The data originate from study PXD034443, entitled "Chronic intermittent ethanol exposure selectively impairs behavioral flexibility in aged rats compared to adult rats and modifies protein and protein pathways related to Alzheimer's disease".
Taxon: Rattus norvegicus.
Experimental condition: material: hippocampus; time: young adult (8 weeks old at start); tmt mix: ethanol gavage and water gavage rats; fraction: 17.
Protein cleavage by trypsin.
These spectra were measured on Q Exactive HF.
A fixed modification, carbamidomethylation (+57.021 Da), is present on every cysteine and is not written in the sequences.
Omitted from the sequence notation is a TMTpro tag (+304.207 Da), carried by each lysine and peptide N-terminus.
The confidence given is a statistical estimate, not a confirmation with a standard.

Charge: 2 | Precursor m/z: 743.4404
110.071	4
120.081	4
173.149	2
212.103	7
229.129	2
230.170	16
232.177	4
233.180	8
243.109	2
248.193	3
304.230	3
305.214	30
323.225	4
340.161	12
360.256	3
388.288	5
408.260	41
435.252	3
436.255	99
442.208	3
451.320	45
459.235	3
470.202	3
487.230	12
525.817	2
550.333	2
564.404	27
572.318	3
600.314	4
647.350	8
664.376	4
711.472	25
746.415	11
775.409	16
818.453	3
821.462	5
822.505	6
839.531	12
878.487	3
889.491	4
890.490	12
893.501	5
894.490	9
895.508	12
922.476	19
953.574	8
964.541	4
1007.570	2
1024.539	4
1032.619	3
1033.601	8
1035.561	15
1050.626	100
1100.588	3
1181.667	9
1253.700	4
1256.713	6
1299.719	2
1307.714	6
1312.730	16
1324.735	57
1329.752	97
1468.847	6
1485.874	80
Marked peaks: 451.320 y1 | 564.404 y2 | 711.472 y3 | 839.531 y4 | 953.574 y5 | 1050.626 y6 | 525.817 y6++ | 436.255 b1 | 647.350 b3 | 775.409 b4 | 922.476 b5 | 1035.561 b6 | 822.505 y4-NH3 | 1033.601 y6-NH3 | 408.260 a1 | 1007.570 a6 | 1485.874 parent | 212.103 int(PN) | 243.109 int(NQ) | 340.161 int(PNQ) | 487.230 int(PNQF) | 600.314 int(PNQFL) | 120.081 Imm-F | 305.214 whole tag
Suggested sequence: MPNQFLK - almost certain
Modifications: only the fixed ones
Monoisotopic mass: 1484.8671 Da
Share of listed intensity explained: 62%
Backbone bonds with an ion: 6 of 6
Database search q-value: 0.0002
Source protein: Ryanodine receptor 2 (Ryr2, B0LPN4)
Species: Rattus norvegicus
Observed mass: 1484.866 Da
Order taken from the database: none